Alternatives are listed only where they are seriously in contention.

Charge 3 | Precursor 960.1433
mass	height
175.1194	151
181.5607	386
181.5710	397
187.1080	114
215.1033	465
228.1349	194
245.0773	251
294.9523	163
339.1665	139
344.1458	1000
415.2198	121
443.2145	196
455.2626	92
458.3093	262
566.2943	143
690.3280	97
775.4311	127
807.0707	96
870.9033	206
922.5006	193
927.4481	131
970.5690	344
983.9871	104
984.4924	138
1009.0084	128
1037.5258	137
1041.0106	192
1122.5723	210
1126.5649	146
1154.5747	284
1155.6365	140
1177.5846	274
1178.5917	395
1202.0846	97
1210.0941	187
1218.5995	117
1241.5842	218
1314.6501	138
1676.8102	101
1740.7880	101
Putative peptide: VDEVQGK[Acetyl]NLLTNFHGM[Oxidation]DFTTDK[Acetyl]LR, 90%
Molecular formula: C125H196N34O42S | Precursor error: +3.9 ppm | Intensity explained: 74% | Neutral mass: 2877.408 Da
What each peak is:
175.1194: y1
187.1080: a2
215.1033: b2
228.1349: int VQ
245.0773: int DE
344.1458: b3
415.2198: a4
443.2145: b4
455.2626: int VQGK[Acetyl]
458.3093: y3
775.4311: y6
870.9033: y14++
922.5006: y7
927.4481: y15++
983.9871: y16++
984.4924: y16++ iso1
1009.0084: y17-CH4SO++
1037.5258: y8
1041.0106: y17++
1122.5723: y19-CH4SO++
1154.5747: y19++
1177.5846: y10-CH4SO
1178.5917: y10-CH4SO iso1
1210.0941: y20-NH3++
1218.5995: y20++
1241.5842: y10
1314.6501: y11-CH4SO
1676.8102: y14-CH4SO
1740.7880: y14

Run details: The sample analysed here came from Saccharomyces cerevisiae. Sample details: material: cells; medium: medium lacking leucine and uracil. Proteolysis was carried out with trypsin. The spectra come from Orbitrap Eclipse, and fragmentation was by HCD.